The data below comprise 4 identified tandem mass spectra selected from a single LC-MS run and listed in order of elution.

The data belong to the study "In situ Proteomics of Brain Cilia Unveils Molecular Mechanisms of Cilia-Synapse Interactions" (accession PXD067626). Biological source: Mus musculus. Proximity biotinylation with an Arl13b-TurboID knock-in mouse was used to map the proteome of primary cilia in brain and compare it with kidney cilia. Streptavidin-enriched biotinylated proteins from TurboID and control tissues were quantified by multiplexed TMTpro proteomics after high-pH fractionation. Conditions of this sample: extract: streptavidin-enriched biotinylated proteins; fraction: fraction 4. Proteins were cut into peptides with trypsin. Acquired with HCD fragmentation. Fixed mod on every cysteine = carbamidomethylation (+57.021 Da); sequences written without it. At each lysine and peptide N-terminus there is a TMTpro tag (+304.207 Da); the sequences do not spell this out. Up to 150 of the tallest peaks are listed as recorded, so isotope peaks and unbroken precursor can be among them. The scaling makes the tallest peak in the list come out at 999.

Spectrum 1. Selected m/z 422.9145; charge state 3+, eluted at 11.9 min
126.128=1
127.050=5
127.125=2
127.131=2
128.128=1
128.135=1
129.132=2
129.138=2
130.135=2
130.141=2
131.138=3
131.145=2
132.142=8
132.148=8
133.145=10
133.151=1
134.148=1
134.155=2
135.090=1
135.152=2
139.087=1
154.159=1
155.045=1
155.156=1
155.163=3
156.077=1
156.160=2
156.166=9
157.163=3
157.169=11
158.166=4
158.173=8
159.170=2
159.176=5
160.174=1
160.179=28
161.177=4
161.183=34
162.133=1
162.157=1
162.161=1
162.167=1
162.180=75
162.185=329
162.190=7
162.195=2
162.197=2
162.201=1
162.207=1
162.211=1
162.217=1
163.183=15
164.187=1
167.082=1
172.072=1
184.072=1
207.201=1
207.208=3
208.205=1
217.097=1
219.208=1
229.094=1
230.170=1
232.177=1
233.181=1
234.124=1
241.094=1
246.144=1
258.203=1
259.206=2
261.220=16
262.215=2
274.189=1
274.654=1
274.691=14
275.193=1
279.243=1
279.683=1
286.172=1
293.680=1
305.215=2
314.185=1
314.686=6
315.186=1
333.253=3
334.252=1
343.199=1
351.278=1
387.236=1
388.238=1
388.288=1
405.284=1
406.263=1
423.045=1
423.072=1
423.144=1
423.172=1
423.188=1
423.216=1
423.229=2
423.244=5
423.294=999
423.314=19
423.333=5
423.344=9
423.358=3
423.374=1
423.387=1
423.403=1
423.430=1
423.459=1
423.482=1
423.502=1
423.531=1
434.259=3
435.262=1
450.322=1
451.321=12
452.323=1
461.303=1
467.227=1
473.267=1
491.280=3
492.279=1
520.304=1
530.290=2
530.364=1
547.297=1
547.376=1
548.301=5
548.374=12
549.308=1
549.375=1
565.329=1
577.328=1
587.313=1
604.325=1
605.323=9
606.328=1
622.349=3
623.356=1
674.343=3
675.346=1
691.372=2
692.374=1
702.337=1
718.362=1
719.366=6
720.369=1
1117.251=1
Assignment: EGGGNPK
How sure: 90%
Alternatives: none in contention
Theoretical neutral mass: 1265.7225 Da
Share of listed intensity explained: 7%
Identified fragments: tag reporter = 126.128, tag reporter = 127.125, tag reporter = 127.131, tag reporter = 128.128, tag reporter = 128.135, tag reporter = 129.132, tag reporter = 129.138, tag reporter = 130.135, tag reporter = 130.141, tag reporter = 131.138, tag reporter = 131.145, tag reporter = 132.142, tag reporter = 132.148, tag reporter = 133.145, tag reporter = 133.151, tag reporter = 134.148, tag reporter = 134.155, tag reporter = 135.152, y2++ = 274.691, y2++ 13C = 275.193, whole tag = 305.215, a1+ = 406.263, b1+ = 434.259, b1+ 13C = 435.262, y1+ = 451.321, y1+ 13C = 452.323, b2-H2O+ = 473.267, b2+ = 491.280, b2+ 13C = 492.279, a3+ = 520.304, b3-H2O+ = 530.290, y2-H2O+ = 530.364, b3+ = 548.301, y2+ = 548.374, b3+ 13C = 549.308, y2+ 13C = 549.375, a4+ = 577.328, b4-H2O+ = 587.313, b4+ = 605.323, b4+ 13C = 606.328, a5+ = 691.372, a5+ 13C = 692.374, b5-NH3+ = 702.337, b5+ = 719.366, b5+ 13C = 720.369

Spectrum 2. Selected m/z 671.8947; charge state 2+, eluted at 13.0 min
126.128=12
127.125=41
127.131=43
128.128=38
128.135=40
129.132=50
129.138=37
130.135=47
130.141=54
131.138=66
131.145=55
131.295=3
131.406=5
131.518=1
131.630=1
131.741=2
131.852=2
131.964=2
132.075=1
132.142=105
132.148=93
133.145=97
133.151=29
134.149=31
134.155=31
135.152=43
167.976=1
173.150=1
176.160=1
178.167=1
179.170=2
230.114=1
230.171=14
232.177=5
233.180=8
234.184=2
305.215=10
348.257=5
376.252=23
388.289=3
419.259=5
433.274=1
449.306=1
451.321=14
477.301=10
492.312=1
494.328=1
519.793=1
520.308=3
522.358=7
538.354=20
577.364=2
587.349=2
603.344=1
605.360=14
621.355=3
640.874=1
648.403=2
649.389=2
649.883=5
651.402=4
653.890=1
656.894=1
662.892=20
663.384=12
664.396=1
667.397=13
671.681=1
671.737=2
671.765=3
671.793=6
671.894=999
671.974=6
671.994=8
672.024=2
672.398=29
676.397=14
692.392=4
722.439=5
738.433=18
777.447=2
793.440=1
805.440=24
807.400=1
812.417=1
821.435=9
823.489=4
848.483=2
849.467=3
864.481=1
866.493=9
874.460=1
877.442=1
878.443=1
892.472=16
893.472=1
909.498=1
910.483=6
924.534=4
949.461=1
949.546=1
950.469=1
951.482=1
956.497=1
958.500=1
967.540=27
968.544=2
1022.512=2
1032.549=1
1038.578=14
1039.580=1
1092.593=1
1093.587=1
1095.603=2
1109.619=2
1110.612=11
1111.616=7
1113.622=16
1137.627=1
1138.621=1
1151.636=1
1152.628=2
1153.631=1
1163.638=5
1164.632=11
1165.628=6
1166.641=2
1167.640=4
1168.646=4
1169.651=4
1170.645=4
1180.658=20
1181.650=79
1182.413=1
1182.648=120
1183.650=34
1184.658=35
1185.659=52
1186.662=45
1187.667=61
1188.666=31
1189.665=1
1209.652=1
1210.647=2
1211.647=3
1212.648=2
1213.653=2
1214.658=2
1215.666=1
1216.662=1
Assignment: NTTAEAK
How sure: 90%
Alternatives: none in contention
Theoretical neutral mass: 1341.7749 Da
Share of listed intensity explained: 69%
Identified fragments: tag reporter = 126.128, tag reporter = 127.125, tag reporter = 127.131, tag reporter = 128.128, tag reporter = 128.135, tag reporter = 129.132, tag reporter = 129.138, tag reporter = 130.135, tag reporter = 130.141, tag reporter = 131.138, tag reporter = 131.145, tag reporter = 132.142, tag reporter = 132.148, tag reporter = 133.145, tag reporter = 133.151, tag reporter = 134.149, tag reporter = 134.155, tag reporter = 135.152, whole tag = 305.215, b1+ = 419.259, y1+ = 451.321, a2+ = 492.312, b2+ = 520.308, y2+ = 522.358, b3-H2O+ = 603.344, b3+ = 621.355, y3+ = 651.402, prec-H2O++ = 662.892, prec-NH3++ = 663.384, a4+ = 664.396, prec++ = 671.894, b4+ = 692.392, y4+ = 722.439, a5+ = 793.440, b5+ = 821.435, y5+ = 823.489, a6+ = 864.481, b6-H2O+ = 874.460, b6+ = 892.472, b6+ 13C = 893.472, y6+ = 924.534

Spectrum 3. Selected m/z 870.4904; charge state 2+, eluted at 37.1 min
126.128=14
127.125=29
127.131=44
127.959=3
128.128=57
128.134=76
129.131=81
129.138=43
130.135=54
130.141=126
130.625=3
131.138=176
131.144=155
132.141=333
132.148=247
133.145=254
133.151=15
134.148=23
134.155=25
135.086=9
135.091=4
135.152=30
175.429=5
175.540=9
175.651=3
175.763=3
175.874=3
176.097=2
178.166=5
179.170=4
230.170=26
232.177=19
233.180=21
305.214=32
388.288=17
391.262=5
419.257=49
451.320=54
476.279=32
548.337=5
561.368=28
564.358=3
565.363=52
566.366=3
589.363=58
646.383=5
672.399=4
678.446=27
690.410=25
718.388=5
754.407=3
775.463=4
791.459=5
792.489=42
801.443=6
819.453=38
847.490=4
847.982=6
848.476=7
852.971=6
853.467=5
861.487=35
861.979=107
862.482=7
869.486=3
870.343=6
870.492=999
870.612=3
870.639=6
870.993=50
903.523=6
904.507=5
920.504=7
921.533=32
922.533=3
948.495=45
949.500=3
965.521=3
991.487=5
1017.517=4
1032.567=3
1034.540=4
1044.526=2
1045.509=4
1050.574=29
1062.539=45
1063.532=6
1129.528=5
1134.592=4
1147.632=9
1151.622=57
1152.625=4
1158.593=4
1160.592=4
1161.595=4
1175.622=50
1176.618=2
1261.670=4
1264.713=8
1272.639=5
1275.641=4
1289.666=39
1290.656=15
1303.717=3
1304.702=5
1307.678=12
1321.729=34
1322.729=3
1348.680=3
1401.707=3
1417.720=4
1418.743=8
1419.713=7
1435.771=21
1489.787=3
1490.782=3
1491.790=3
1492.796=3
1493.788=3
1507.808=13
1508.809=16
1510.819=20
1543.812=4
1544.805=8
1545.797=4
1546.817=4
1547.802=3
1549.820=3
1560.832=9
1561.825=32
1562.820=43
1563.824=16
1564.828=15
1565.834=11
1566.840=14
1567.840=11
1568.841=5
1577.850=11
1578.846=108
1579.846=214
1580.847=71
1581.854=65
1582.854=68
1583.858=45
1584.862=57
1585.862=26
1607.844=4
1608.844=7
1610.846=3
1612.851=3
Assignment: NGITEENLNK
How sure: 99%
Alternatives: none in contention
Theoretical neutral mass: 1738.9711 Da
Share of listed intensity explained: 76%
Identified fragments: tag reporter = 126.128, tag reporter = 127.125, tag reporter = 127.131, tag reporter = 128.128, tag reporter = 128.134, tag reporter = 129.131, tag reporter = 129.138, tag reporter = 130.135, tag reporter = 130.141, tag reporter = 131.138, tag reporter = 131.144, tag reporter = 132.141, tag reporter = 132.148, tag reporter = 133.145, tag reporter = 133.151, tag reporter = 134.148, tag reporter = 134.155, tag reporter = 135.152, whole tag = 305.214, a1+ = 391.262, b1+ = 419.257, y1+ = 451.320, b2+ = 476.279, y2-NH3+ = 548.337, a3+ = 561.368, y2+ = 565.363, y2+ 13C = 566.366, b3+ = 589.363, b4-H2O+ = 672.399, y3+ = 678.446, b4+ = 690.410, y4-NH3+ = 775.463, a5+ = 791.459, y4+ = 792.489, b5-H2O+ = 801.443, b5+ = 819.453, prec-H2O++ = 861.487, prec-NH3++ = 861.979, prec-NH3++ 13C = 862.482, prec++ = 870.492, prec++ 13C = 870.993, y5-H2O+ = 903.523, y5-NH3+ = 904.507, a6+ = 920.504, y5+ = 921.533, y5+ 13C = 922.533, b6+ = 948.495, b6+ 13C = 949.500, y6-H2O+ = 1032.567, a7+ = 1034.540, b7-H2O+ = 1044.526, b7-NH3+ = 1045.509, y6+ = 1050.574, b7+ = 1062.539, y7-NH3+ = 1134.592, a8+ = 1147.632, y7+ = 1151.622, y7+ 13C = 1152.625, b8-NH3+ = 1158.593, b8+ = 1175.622, b8+ 13C = 1176.618, a9+ = 1261.670, y8+ = 1264.713, b9-NH3+ = 1272.639, b9+ = 1289.666, y9-H2O+ = 1303.717, y9-NH3+ = 1304.702, y9+ = 1321.729, y9+ 13C = 1322.729

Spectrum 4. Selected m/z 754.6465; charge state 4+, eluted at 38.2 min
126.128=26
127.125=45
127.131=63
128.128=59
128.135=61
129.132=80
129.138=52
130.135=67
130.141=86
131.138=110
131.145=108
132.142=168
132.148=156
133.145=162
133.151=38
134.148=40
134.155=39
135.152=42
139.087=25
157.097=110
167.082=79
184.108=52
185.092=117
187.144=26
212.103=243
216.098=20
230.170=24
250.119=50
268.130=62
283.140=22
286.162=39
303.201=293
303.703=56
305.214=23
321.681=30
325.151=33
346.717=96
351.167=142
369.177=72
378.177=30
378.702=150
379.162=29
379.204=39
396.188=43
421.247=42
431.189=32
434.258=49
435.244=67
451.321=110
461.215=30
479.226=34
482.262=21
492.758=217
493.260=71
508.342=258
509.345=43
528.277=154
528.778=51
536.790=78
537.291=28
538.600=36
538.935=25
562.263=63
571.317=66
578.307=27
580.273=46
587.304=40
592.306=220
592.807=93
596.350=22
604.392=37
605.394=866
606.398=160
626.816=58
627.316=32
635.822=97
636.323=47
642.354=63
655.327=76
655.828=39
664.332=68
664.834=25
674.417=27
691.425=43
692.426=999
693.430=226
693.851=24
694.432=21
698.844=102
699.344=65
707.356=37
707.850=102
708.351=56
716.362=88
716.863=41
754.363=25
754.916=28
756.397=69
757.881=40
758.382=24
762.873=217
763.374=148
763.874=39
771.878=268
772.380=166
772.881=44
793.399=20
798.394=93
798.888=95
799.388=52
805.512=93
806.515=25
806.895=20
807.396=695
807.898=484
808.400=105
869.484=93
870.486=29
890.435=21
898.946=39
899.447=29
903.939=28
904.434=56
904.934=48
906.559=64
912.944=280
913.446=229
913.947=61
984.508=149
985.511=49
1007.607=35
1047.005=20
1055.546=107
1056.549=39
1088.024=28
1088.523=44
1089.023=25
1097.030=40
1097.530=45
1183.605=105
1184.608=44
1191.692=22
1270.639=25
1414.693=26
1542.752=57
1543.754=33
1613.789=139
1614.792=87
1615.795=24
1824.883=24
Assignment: EHANIDAQSGSQAPNPSTTISPGK
How sure: 99%
Alternatives: none in contention
Theoretical neutral mass: 3014.5554 Da
Share of listed intensity explained: 88%
Identified fragments: tag reporter = 126.128, tag reporter = 127.125, tag reporter = 127.131, tag reporter = 128.128, tag reporter = 128.135, tag reporter = 129.132, tag reporter = 129.138, tag reporter = 130.135, tag reporter = 130.141, tag reporter = 131.138, tag reporter = 131.145, tag reporter = 132.142, tag reporter = 132.148, tag reporter = 133.145, tag reporter = 133.151, tag reporter = 134.148, tag reporter = 134.155, tag reporter = 135.152, int(PS-CO) = 157.097, int(PS-H2O) = 167.082, int(PN-CO) = 184.108, int(PS) = 185.092, int(PN) = 212.103, int(QS) = 216.098, int(APN) = 283.140, b2++ = 286.162, y3++ = 303.201, y3++ 13C = 303.703, whole tag = 305.214, b3++ = 321.681, y4++ = 346.717, b4++ = 378.702, b4++ 13C = 379.204, int(PNPS) = 396.188, b1+ = 434.258, b5++ = 435.244, y1+ = 451.321, b6++ = 492.758, b6++ 13C = 493.260, y2+ = 508.342, y2+ 13C = 509.345, b7++ = 528.277, b7++ 13C = 528.778, b2+ = 571.317, int(PSTTIS) = 587.304, b8++ = 592.306, b8++ 13C = 592.807, y9++ = 596.350, y3+ = 605.394, y3+ 13C = 606.398, b9-H2O++ = 626.816, b9-H2O++ 13C = 627.316, b9++ = 635.822, b9++ 13C = 636.323, b3+ = 642.354, b10-H2O++ = 655.327, b10-H2O++ 13C = 655.828, b10++ = 664.332, b10++ 13C = 664.834, y4-H2O+ = 674.417, y4+ = 692.426, y4+ 13C = 693.430, y4+ 13C2 = 694.432, b11-H2O++ = 698.844, b11-H2O++ 13C = 699.344, b11++ = 707.850, b11++ 13C = 708.351, b4+ = 756.397, b12-H2O++ = 762.873, b12-H2O++ 13C = 763.374, b12-H2O++ 13C2 = 763.874, b12++ = 771.878, b12++ 13C = 772.380, b12++ 13C2 = 772.881, b13-H2O++ = 798.394, b13-H2O++ 13C = 798.888, b13-H2O++ 13C2 = 799.388, y5+ = 805.512, y5+ 13C = 806.515, b13++ = 807.396, b13++ 13C = 807.898, b13++ 13C2 = 808.400, b5+ = 869.484, b5+ 13C = 870.486, b15-H2O++ = 903.939, b15-NH3++ = 904.434, b15-NH3++ 13C = 904.934, y6+ = 906.559, b15++ = 912.944, b15++ 13C = 913.446, b15++ 13C2 = 913.947, b6+ = 984.508, b6+ 13C = 985.511, y7+ = 1007.607, b18-NH3++ = 1047.005, b7+ = 1055.546, b7+ 13C = 1056.549, b19-H2O++ = 1097.030, b19-H2O++ 13C = 1097.530, b8+ = 1183.605, b8+ 13C = 1184.608, y9+ = 1191.692, b9+ = 1270.639, b11+ = 1414.693, b12+ = 1542.752, b12+ 13C = 1543.754, b13+ = 1613.789, b13+ 13C = 1614.792, b13+ 13C2 = 1615.795, b15+ = 1824.883